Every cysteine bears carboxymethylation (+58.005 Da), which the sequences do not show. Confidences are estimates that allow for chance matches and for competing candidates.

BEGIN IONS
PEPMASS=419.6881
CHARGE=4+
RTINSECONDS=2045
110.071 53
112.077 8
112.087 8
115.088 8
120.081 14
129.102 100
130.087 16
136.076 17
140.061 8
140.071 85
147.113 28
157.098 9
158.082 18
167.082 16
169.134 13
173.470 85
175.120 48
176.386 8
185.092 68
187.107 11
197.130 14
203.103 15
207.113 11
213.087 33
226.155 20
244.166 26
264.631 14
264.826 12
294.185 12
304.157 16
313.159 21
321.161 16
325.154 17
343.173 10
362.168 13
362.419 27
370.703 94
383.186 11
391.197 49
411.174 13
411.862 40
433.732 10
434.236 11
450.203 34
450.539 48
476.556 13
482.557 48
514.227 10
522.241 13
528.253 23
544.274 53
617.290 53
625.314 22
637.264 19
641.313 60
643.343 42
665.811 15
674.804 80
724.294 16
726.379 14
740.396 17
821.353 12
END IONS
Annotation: {"175.120": "y1", "391.197": "y3", "528.253": "y4", "264.631": "y4 2+", "625.314": "y5", "313.159": "y5 2+", "617.290": "y10 2+", "411.862": "y10 3+", "674.804": "y11 2+", "450.203": "y11 3+", "482.557": "y12 3+", "362.168": "y12 4+", "304.157": "y5-H2O 2+", "213.087": "b2-H2O", "203.103": "a2", "110.071": "immonium H", "112.087": "immonium R-NH3", "136.076": "immonium Y", "450.539": "y11 3+ 13C"}
Peptide matches:
  ETPDSYRDSPHSER	99%
Bonds covered: 7 of 13 | From protein: Pro-neuregulin-1, membrane-bound isoform (NRG1, Q02297) | Protein positions: 410-423

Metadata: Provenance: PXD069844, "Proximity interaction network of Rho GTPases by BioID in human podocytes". Biological source: Homo sapiens. Sample details: material: immortalized podocytes, streptavidin pulldown; treatment: BioID bait Rac1; genotype: wild type. Protein digestion was performed with trypsin. Mass spectrometer: Orbitrap Fusion.